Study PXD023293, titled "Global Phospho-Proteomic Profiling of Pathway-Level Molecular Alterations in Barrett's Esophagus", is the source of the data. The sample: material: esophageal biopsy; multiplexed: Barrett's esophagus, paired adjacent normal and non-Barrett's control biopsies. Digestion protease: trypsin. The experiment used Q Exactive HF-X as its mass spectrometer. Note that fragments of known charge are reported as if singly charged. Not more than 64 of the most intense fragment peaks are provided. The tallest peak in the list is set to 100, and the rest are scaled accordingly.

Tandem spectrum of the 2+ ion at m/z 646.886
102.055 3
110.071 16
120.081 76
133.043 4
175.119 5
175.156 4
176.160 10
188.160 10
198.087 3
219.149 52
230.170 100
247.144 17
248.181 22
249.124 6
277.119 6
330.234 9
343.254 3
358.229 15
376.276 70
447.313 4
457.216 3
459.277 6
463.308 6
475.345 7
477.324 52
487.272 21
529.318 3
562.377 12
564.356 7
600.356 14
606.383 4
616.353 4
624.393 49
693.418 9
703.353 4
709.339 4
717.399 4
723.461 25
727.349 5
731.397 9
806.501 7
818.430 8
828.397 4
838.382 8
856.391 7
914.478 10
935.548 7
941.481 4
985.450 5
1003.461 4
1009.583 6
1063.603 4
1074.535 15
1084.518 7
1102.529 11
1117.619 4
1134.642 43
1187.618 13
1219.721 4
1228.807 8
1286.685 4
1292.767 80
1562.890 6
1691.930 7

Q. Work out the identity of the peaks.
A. 376.276 y1 +K(+229.16), 475.345 y2 +V, 562.377 y3 +S, 693.418 y4 +M, 806.501 y5 +L, 935.548 y6 +E, 358.229 b1 +(+229.16)-Q, 487.272 b2 +E, 600.356 b3 +L, 731.397 b4 +M, 818.430 b5 +S, 330.234 a1, 459.277 a2, 1292.767 prec, 102.055 imm. E, 230.170 cleaved tag

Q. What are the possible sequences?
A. (+229.16)-QELMSVK(+229.16)
Confidence in the match: 0.99
Other candidates: none in contention

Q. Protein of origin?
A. Keratin, type II cytoskeletal 7 (KRT7, P08729), residues 376 to 382; it is shared, with other genes numbering 1.

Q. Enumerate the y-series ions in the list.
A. y1, y2, y3, y4, y5 and y6.

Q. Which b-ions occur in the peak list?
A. b1, b2, b3, b4 and b5.